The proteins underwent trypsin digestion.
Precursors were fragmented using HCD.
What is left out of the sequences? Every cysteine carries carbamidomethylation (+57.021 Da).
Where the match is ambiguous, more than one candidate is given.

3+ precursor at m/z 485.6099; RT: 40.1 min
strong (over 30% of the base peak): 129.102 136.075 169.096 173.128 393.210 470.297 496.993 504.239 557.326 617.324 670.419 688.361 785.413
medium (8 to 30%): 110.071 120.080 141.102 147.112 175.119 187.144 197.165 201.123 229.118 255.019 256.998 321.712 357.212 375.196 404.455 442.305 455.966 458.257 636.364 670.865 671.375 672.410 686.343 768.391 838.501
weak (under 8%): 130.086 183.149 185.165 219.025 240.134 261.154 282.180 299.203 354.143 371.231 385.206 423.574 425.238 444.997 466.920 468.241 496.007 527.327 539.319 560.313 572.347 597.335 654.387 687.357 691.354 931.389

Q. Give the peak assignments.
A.
- y1 +K, 147.112
- y2 +N, 261.154
- y3 +N, 375.196
- y4 +E, 504.239
- y5 +L, 617.324
- y6 +A, 688.361
- y7 +P, 785.413
- y7^2, 393.210
- b2 +TV, 201.123
- b4 +KE, 458.257
- b5 +V, 557.326
- b8 +LPA, 838.501
- y1-H2O, 129.102
- y1-NH3, 130.086
- y7-NH3, 768.391
- b5-H2O, 539.319
- a2, 173.128
- PA-CO internal, 141.102
- PA internal, 169.096
- EV internal, 229.118
- LPA internal, 282.180
- VKE internal, 357.212
- KEVL internal, 470.297

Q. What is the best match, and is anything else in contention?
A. TVKEVLPALENNK (secure, 99%)

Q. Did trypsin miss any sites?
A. The missed-cleavage count is 1, with no cut after K3.

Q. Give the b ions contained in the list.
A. b2, b4, b5 and b8.